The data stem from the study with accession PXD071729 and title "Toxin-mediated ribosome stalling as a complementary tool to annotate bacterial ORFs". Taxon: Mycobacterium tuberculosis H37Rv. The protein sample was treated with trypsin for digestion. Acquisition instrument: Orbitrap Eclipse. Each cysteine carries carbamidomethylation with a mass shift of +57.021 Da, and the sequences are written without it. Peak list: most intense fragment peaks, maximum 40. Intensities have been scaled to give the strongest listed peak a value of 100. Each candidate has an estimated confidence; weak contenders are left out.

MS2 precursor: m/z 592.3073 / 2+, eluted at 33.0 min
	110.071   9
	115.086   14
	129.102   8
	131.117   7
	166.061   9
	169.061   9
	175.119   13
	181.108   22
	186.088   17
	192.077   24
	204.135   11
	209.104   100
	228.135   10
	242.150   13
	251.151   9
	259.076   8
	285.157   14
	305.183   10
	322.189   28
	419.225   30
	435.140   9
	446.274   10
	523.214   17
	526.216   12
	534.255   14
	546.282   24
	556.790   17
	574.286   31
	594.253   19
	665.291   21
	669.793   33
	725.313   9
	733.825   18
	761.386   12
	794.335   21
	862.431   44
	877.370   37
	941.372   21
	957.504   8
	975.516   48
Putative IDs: {"AHLTNLDGGTGK": "99%"}
Mods: none
Elemental formula: C49H82N16O18
Monoisotopic mass: 1182.5993 Da
Precursor error: +0.6 ppm
Matched intensity: 48%
Backbone bonds with an ion: 8 of 11
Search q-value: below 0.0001
Source protein: Phenolphthiocerol/phthiocerol polyketide synthase subunit D (ppsD, P9WQE3)
Residues: 1156-1167
Organism: Mycobacterium tuberculosis
Measured neutral mass: 1182.600 Da
Explained peaks: 204.14 -> y2, 305.18 -> y3, 419.23 -> y5, 534.26 -> y6, 761.39 -> y8, 862.43 -> y9, 975.52 -> y10, 556.79 -> y11^2, 209.10 -> b2, 322.19 -> b3, 129.10 -> y1-H2O, 957.50 -> y10-H2O, 181.11 -> a2, 228.14 -> int(NL), 251.15 -> int(HL), 110.07 -> immonium H
Further peaks fit a co-eluting peptide: IQM[+15.9949]EAAGMCR/2 at m/z 591.76, with 175.12 -> y1, 242.15 -> b2, 523.21 -> y4, 594.25 -> y5, 665.29 -> y6, 794.34 -> y7, 941.37 -> y8